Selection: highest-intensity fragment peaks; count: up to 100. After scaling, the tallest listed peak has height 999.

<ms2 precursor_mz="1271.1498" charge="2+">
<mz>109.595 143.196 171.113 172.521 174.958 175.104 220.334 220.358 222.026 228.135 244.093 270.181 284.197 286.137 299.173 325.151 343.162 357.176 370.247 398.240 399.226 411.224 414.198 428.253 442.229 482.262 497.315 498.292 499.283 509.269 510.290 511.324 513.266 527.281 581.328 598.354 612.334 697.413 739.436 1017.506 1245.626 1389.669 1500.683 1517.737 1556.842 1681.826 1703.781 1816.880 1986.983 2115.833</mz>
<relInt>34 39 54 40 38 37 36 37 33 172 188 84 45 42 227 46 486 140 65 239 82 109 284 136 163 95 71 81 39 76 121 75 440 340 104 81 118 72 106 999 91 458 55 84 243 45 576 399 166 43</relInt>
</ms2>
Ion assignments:
228.14  internal GAV
244.09  internal DGA
270.18  internal VAV
284.20  internal AVL
299.17  internal GAVA
343.16  internal DGAV
357.18  internal LDGA
399.23  internal AVLD
1017.51  y8
1245.63  y10
1389.67  y12
1517.74  y13
1703.78  y15
1816.88  y16
1986.98  y18
Proposed sequence: VLDGAVAVLDAQSGVEPQ(+0.98)TETVWR [80%]
Observed mass: 2540.285 Da

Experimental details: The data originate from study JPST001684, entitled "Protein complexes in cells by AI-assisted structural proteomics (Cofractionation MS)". Sample from Bacillus subtilis subsp. subtilis str. 168. Sample details: strain: 168. Digestion was done with trypsin. For these measurements the instrument was Q Exactive.